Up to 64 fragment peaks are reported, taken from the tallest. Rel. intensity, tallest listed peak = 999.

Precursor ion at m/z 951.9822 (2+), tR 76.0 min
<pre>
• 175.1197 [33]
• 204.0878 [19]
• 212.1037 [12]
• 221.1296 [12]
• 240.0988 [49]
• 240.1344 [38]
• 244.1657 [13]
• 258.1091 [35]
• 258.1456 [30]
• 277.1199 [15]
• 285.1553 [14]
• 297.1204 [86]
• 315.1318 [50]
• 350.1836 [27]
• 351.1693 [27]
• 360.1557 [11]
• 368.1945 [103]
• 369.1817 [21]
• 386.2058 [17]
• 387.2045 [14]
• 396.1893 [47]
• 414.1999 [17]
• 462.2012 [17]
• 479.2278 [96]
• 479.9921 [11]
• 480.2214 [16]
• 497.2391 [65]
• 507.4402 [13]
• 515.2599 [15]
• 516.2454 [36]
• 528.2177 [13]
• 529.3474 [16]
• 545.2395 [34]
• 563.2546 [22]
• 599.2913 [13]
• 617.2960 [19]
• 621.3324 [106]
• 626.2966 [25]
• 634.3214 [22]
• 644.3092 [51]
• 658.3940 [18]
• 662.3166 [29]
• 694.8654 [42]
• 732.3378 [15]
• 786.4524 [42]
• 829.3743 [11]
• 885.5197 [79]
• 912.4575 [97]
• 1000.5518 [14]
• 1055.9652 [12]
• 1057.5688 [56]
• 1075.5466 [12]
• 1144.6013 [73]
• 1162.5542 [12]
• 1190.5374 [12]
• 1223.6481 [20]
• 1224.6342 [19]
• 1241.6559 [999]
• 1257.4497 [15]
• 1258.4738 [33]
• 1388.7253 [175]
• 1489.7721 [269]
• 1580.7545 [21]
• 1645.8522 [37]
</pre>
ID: EQGVTFPSGDVQEQLIR, almost certain, 99%
Chemical formula: C82H131N23O29 | Calculated monoisotopic mass: 1901.9483 Da | Error: +0.8 ppm | Share of listed intensity explained: 76% | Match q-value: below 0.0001 | Stretches of unproven order: E1-Q2, Q14-I16
Ions assigned:
<pre>
• 175.1197 [33] [y1]
• 204.0878 [19] [unassigned]
• 212.1037 [12] [unassigned]
• 221.1296 [12] [unassigned]
• 240.0988 [49] [b2-H2O]
• 240.1344 [38] [int(GVT-H2O)]
• 244.1657 [13] [unassigned]
• 258.1091 [35] [b2]
• 258.1456 [30] [int(GVT)]
• 277.1199 [15] [unassigned]
• 285.1553 [14] [int(QGV)]
• 297.1204 [86] [b3-H2O]
• 315.1318 [50] [b3]
• 350.1836 [27] [unassigned]
• 351.1693 [27] [unassigned]
• 360.1557 [11] [unassigned]
• 368.1945 [103] [unassigned]
• 369.1817 [21] [unassigned]
• 386.2058 [17] [a4]
• 387.2045 [14] [unassigned]
• 396.1893 [47] [b4-H2O]
• 414.1999 [17] [b4]
• 462.2012 [17] [unassigned]
• 479.2278 [96] [unassigned]
• 479.9921 [11] [unassigned]
• 480.2214 [16] [unassigned]
• 497.2391 [65] [b5-H2O]
• 507.4402 [13] [unassigned]
• 515.2599 [15] [unassigned]
• 516.2454 [36] [unassigned]
• 528.2177 [13] [unassigned]
• 529.3474 [16] [y4]
• 545.2395 [34] [unassigned]
• 563.2546 [22] [unassigned]
• 599.2913 [13] [unassigned]
• 617.2960 [19] [unassigned]
• 621.3324 [106] [y11^2]
• 626.2966 [25] [unassigned]
• 634.3214 [22] [a6]
• 644.3092 [51] [b6-H2O]
• 658.3940 [18] [y5]
• 662.3166 [29] [b6]
• 694.8654 [42] [y12^2]
• 732.3378 [15] [unassigned]
• 786.4524 [42] [y6]
• 829.3743 [11] [b8-NH3]
• 885.5197 [79] [y7]
• 912.4575 [97] [unassigned]
• 1000.5518 [14] [y8]
• 1055.9652 [12] [unassigned]
• 1057.5688 [56] [y9]
• 1075.5466 [12] [unassigned]
• 1144.6013 [73] [y10]
• 1162.5542 [12] [unassigned]
• 1190.5374 [12] [unassigned]
• 1223.6481 [20] [y11-H2O]
• 1224.6342 [19] [y11-NH3]
• 1241.6559 [999] [y11]
• 1257.4497 [15] [unassigned]
• 1258.4738 [33] [unassigned]
• 1388.7253 [175] [y12]
• 1489.7721 [269] [y13]
• 1580.7545 [21] [unassigned]
• 1645.8522 [37] [y15]
</pre>

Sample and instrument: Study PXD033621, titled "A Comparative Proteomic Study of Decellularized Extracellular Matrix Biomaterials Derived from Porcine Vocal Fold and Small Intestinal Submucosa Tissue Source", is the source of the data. Sample species: Sus scrofa. Recorded for this sample: material: vocal fold; treatment: decellularized. Digestion: trypsin. Instrument | Orbitrap Fusion.